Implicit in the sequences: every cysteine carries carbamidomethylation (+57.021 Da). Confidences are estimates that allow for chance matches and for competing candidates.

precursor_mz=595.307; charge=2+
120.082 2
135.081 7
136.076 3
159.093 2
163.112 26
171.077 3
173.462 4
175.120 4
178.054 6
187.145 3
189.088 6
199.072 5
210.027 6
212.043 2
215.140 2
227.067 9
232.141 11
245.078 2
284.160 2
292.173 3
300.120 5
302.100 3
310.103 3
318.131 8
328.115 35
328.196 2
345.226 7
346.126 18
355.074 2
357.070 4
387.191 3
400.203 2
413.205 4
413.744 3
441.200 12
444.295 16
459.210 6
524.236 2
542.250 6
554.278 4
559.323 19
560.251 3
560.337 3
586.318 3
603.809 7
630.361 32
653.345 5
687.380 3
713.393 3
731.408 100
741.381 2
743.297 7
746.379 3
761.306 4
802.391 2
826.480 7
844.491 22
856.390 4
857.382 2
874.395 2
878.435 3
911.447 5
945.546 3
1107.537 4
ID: [Acetyl]-SDTLTADVIGR 99%
PTMs: acetylation on the N-terminus | Calculated mass: 1188.5986 Da | Share of listed intensity explained: 67% | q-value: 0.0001 | Species: Homo sapiens | Observed mass: 1188.599 Da | Order not shown by the fragments: S1-D2
Matched peaks:
120.082 2 (unassigned)
135.081 7 (unassigned)
136.076 3 (unassigned)
159.093 2 (unassigned)
163.112 26 (unassigned)
171.077 3 (unassigned)
173.462 4 (unassigned)
175.120 4 (y1)
178.054 6 (unassigned)
187.145 3 (internal TL-CO)
189.088 6 (unassigned)
199.072 5 (unassigned)
210.027 6 (unassigned)
212.043 2 (unassigned)
215.140 2 (internal TL)
227.067 9 (b2-H2O)
232.141 11 (y2)
245.078 2 (b2)
284.160 2 (unassigned)
292.173 3 (unassigned)
300.120 5 (unassigned)
302.100 3 (unassigned)
310.103 3 (unassigned)
318.131 8 (a3)
328.115 35 (b3-H2O)
328.196 2 (y3-NH3)
345.226 7 (y3)
346.126 18 (b3)
355.074 2 (unassigned)
357.070 4 (unassigned)
387.191 3 (internal TADV)
400.203 2 (unassigned)
413.205 4 (unassigned)
413.744 3 (y8-H2O++)
441.200 12 (b4-H2O)
444.295 16 (y4)
459.210 6 (b4)
524.236 2 (unassigned)
542.250 6 (b5-H2O)
554.278 4 (unassigned)
559.323 19 (y5)
560.251 3 (unassigned)
560.337 3 (unassigned)
586.318 3 (unassigned)
603.809 7 (unassigned)
630.361 32 (y6)
653.345 5 (unassigned)
687.380 3 (unassigned)
713.393 3 (y7-H2O)
731.408 100 (y7)
741.381 2 (unassigned)
743.297 7 (unassigned)
746.379 3 (unassigned)
761.306 4 (unassigned)
802.391 2 (unassigned)
826.480 7 (y8-H2O)
844.491 22 (y8)
856.390 4 (unassigned)
857.382 2 (unassigned)
874.395 2 (unassigned)
878.435 3 (unassigned)
911.447 5 (unassigned)
945.546 3 (y9)
1107.537 4 (unassigned)

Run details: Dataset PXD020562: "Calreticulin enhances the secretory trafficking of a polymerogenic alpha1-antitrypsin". The sample comes from Homo sapiens. Sample details: strain: Huh7.5; material: hepatoma cells; treatment: transfected with eYFP-ATZ; extract: GFP-Trap pull-down of eYFP-ATZ. Peptides were generated by digestion with trypsin. Ions fragmented via HCD.